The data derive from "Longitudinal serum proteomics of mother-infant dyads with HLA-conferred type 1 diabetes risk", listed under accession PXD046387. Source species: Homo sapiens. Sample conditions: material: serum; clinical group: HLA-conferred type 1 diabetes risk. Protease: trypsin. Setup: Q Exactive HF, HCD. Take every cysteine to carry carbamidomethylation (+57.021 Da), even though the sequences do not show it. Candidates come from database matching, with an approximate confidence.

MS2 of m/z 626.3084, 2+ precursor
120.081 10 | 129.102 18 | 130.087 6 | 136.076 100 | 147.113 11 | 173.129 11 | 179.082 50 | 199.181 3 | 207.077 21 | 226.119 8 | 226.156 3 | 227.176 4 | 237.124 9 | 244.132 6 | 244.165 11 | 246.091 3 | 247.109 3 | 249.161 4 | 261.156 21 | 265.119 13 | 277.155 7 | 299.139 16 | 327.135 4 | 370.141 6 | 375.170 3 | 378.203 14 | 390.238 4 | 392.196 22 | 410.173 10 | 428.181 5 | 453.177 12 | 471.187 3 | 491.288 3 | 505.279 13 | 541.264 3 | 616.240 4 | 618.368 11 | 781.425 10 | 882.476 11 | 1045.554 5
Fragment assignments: 147.113 y1, 261.156 y2, 392.196 y3, 505.279 y4, 618.368 y5, 781.425 y6, 882.476 y7, 207.077 b1, 370.141 b2, 471.187 b3, 129.102 y1-18, 130.087 y1-17, 244.132 y2-17, 375.170 y3-17, 453.177 b3-18, 616.240 b4-18, 179.082 a1, 199.181 int. LI-28, 227.176 int. LI, 237.124 int. YT-28, 246.091 int. MN, 247.109 int. YT-18, 249.161 int. YL-28, 265.119 int. YT, 277.155 int. YL, 378.203 int. TYL, 390.238 int. YLI, 410.173 int. YTY-18, 428.181 int. YTY, 491.288 int. TYLI, 541.264 int. YTYL, 136.076 Imm-Y
First choice: (+43.01)-YYTYLIMNK
Confidence in the match: very likely
Modified residues: carbamylation on the N-terminus
Formula: C59H86N12O16S
Calculated monoisotopic mass: 1250.6005 Da
Mass error: +1.4 ppm
Share of listed intensity explained: 86%
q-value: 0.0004
Species: Homo sapiens
Residues the ladder does not order: none